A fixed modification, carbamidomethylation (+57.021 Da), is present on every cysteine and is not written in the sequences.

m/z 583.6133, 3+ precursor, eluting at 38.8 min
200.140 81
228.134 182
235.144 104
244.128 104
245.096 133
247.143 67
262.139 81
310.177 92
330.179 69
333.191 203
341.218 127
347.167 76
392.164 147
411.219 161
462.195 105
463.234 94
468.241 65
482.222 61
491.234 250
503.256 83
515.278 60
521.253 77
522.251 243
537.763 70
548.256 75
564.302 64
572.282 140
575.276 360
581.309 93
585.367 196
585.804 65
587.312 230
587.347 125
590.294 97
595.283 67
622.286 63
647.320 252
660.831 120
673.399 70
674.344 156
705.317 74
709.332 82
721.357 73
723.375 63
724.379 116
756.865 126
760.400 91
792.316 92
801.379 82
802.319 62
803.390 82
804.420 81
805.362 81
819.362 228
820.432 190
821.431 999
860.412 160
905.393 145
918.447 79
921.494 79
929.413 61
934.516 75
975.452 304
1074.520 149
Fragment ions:
m/z 262.14: y2 +DK
m/z 622.29: y5 +SSW
m/z 721.36: y6 +V
m/z 801.38: y14^2
m/z 802.32: b7
m/z 244.13: y2-18
Candidates, best first:
* FSNNSDHLLVSSWDK: highly likely, 90%
Modified residues: none | Elemental formula: C77H113N21O26 | Intensity explained: 5% | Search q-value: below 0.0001 | Residues whose order the peaks leave open: S2-H7, S11-W13, D14-K15

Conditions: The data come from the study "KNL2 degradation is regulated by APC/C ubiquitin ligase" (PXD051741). Sampled organism(s): Arabidopsis thaliana. Recorded for this sample: extract: IgG bead affinity purification, in-gel tryptic digest. Proteolytic enzyme: trypsin. The mass spectrometer used for acquisition was maXis.